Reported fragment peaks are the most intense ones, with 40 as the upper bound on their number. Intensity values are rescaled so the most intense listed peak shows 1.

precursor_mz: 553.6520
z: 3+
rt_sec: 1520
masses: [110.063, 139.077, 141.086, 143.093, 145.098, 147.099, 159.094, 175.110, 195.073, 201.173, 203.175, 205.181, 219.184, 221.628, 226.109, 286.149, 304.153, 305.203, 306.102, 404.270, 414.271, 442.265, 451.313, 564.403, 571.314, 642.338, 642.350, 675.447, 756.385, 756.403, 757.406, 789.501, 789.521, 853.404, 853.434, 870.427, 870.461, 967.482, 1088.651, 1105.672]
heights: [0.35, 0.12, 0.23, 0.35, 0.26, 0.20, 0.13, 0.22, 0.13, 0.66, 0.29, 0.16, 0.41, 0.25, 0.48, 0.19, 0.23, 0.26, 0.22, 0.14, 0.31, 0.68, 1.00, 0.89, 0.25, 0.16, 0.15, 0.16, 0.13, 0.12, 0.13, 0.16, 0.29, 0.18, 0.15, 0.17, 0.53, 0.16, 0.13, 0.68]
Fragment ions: y1 at 451.31 | y2 at 564.40 | y4 at 789.52 | y7 at 1088.65 | b1 at 442.27 | b2 at 571.31 | b3 at 642.35 | b4 at 756.40 | b5 at 870.43 | b6 at 967.48 | y3-NH3 at 675.45 | b5-NH3 at 853.40 | a1 at 414.27
Sequences that fit:
1) (itraq8)-HEANNPQLK(itraq8) | firm
Elemental formula: C58[13C]14H119N21[15N]2O21; Calculated monoisotopic mass: 1657.9361 Da; Explained intensity: 38%; From protein: Stress-induced-phosphoprotein 1 (STIP1, P31948); Protein positions: 101-109; Protein's organism: Homo sapiens; Precursor neutral mass: 1657.934 Da

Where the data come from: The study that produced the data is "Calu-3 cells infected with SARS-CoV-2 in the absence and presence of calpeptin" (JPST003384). Taxon: Homo sapiens. Recorded for this sample: strain: Calu-3; material: cells. Protease used: trypsin. Note that the instrument was TripleTOF 5600.